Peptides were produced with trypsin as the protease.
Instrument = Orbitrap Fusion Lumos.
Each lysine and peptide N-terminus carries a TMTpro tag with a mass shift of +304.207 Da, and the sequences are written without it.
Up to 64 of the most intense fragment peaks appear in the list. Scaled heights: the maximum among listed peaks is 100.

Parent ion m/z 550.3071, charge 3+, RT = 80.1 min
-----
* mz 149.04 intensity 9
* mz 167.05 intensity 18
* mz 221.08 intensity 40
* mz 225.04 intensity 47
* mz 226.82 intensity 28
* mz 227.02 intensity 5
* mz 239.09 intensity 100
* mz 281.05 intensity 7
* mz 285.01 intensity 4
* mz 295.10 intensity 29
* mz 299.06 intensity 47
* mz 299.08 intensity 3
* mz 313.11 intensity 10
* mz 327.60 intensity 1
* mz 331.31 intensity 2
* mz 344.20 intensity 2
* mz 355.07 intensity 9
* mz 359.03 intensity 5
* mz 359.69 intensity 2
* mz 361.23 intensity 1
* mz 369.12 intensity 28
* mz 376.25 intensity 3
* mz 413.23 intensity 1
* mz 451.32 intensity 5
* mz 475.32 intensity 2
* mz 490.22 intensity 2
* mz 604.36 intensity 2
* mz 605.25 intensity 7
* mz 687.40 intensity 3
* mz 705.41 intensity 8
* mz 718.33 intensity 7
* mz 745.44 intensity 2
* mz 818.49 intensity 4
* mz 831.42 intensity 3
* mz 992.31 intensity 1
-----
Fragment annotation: 490.22 (y4); 605.25 (y5); 718.33 (y6); 831.42 (y7); 376.25 (b1); 475.32 (b2); 604.36 (b3); 705.41 (b4); 818.49 (b5); 687.40 (b4-H2O)
Ranked matches: {"AVETLILDEADR": "90%"}
Modified residues: only the fixed ones
Elemental formula: C65[13C]7H122N16[15N]2O25
Theoretical neutral mass: 1647.9004 Da
Precursor mass error: -0.6 ppm
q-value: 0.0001
Precursor neutral mass: 1647.899 Da